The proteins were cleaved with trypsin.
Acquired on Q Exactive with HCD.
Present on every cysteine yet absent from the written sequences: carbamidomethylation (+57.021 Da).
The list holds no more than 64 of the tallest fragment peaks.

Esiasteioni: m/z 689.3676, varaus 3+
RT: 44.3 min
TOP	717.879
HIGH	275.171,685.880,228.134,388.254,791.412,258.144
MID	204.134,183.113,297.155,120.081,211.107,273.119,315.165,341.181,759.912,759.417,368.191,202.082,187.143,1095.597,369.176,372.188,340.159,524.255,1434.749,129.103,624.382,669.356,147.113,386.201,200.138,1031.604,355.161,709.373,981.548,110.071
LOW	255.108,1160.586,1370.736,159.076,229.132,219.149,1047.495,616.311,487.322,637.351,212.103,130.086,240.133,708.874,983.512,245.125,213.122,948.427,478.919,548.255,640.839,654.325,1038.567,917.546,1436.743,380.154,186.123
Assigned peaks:
147.113: y1 +K
204.134: y2 +G
275.171: y3 +A
388.254: y4 +I
487.322: y5 +V
624.382: y6 +H
981.548: y9 +PLM[Oxidation]
1038.567: y10 +G
1095.597: y11 +G
640.839: y13^2 +GQ
669.356: y14^2 +G
1434.749: y15 +P
717.879: y15^2
791.412: y16^2 +F
228.134: b2 +LN
315.165: b3 +S
386.201: b4 +A
129.103: y1-H2O
130.086: y1-NH3
186.123: y2-H2O
258.144: y3-NH3
1031.604: y11-CH4SO
637.351: y14-CH4SO^2
685.880: y15-CH4SO^2
759.417: y16-CH4SO^2
211.107: b2-NH3
297.155: b3-H2O
368.191: b4-H2O
369.176: b4-NH3
200.138: a2
159.076: int. SA
202.082: int. NS
212.103: int. PGG
245.125: int. FP
255.108: int. NSA-H2O
273.119: int. NSA
340.159: int. PGGQ
372.188: int. NSAV
110.071: H immonium
120.081: F immonium
759.912: y16-CH4SO^2 M+1
Interpretation: LNSAVFPGGQGGPLM[Oxidation]HVIAGK
Reliability: 0.99
Lower-ranked matches: none
PTMs: oxidation on M15; Elemental formula: C92H148N26O26S; Monoisotopic mass: 2065.0779 Da; Share of listed intensity explained: 79%; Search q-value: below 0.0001; Order taken from the database: L1-N2, G9-Q10, P13-M15